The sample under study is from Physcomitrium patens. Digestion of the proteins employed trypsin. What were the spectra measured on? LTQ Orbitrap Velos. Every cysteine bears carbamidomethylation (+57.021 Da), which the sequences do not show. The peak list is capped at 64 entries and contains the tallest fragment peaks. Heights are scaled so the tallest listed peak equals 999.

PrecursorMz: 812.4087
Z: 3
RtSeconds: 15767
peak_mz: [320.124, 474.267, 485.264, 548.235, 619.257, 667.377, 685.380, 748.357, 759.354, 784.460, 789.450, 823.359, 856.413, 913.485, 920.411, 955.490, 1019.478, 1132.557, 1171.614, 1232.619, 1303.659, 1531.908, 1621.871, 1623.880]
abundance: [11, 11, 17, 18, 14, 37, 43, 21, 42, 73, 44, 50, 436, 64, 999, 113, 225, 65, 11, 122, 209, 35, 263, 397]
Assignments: 320.124 (int(FGD)), 474.267 (y4), 485.264 (b5), 667.377 (b7-H2O), 685.380 (b7), 784.460 (b8), 823.359 (y7), 856.413 (y8-CH4SO), 913.485 (b9), 920.411 (y8), 1019.478 (y9), 1132.557 (y10), 1232.619 (b12), 1303.659 (b13)
Match: LGSQVTVVEFGDAIVPSM[Oxidation]DAEVR
Reliability: 90%
Modified residues: oxidation on M18
Formula: C105H171N27O37S
Cleavages seen: 10 of 22
Species: Physcomitrium patens
Order taken from the database: L1-V5, T6-V7, F10-D12, S17-D19, A20-R23